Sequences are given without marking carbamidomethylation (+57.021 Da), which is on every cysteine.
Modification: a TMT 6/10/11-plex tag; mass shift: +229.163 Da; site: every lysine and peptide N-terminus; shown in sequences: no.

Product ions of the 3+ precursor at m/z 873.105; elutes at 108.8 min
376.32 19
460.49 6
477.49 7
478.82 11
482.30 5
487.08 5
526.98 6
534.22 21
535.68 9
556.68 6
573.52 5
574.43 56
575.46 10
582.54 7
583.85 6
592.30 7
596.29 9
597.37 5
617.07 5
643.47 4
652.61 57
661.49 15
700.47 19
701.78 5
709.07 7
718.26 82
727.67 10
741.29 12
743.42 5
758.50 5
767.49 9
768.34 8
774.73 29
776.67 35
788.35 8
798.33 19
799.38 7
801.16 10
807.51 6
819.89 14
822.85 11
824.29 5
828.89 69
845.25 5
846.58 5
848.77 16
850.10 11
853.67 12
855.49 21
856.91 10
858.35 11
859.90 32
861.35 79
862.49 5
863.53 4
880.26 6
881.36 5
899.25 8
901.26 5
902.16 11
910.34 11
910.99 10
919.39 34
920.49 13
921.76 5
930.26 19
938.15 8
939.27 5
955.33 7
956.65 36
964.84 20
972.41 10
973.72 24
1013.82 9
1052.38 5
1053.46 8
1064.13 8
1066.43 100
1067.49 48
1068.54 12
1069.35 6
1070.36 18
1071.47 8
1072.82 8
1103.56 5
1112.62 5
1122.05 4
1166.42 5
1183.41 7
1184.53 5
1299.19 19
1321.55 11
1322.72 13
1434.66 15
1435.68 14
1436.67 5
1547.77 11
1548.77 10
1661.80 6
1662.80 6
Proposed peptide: DSLNEMFPSAILNGTGS[Phospho]PTK
Estimated confidence: confident, 99%
Molecular formula: C105[13C]8H184N25[15N]2O39PS | Calculated monoisotopic mass: 2616.2912 Da | Intensity explained: 60% | Bonds covered: 12 of 19 | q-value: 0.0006 | Source protein: MAP7 domain-containing protein 3 (MAP7D3, Q8IWC1) | Position in protein: 754-773 | Stretches of unproven order: D1-E5, P8-A10, P18-T19
Matched peaks:
376.32  y1
478.82  y7++
535.68  y8++
574.43  y3
575.46  y3 isotope
592.30  y9++
643.47  y4-H3PO4
652.61  b10-H2O++
661.49  b10++
700.47  y5-H3PO4
718.26  b11++
727.67  y12++ or y13-H3PO4++
741.29  y4
767.49  y13-H2O++
774.73  b12++
776.67  y13++
788.35  b5
798.33  y5
799.38  y5 isotope
850.10  y14++
858.35  y7-H3PO4
859.90  b14++
899.25  y6
910.34  b15++
919.39  b6
920.49  b6 isotope
956.65  y7
972.41  y8-H3PO4
973.72  b17-H3PO4++
1052.38  y8-H2O
1053.46  y8-NH3
1066.43  b7
1067.49  b7 isotope
1070.36  y8
1071.47  y8 isotope
1112.62  b19-H2O++
1166.42  y9-NH3
1183.41  y9
1184.53  y9 isotope
1321.55  b10
1434.66  b11
1435.68  b11 isotope
1547.77  b12
1548.77  b12 isotope
1661.80  b13
1662.80  b13 isotope

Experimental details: The material is from Homo sapiens. Nuclear/cytosolic fractionation; LysC/trypsin digestion, TMT labelling and pooling, Fe-NTA phosphopeptide enrichment, high-pH reversed-phase fractionation (6 fractions); nanoLC on Accucore150 C18, Orbitrap Fusion Lumos, SPS-MS3 TMT. The sample: strain: HEK293T; material: cells; extract: phosphopeptide enrichment (Fe-NTA); fraction: 1. Digested with trypsin. MS2 spectra: CID, acquired on Orbitrap Fusion Lumos. MS2 resolution: low (0.5 m/z tolerance).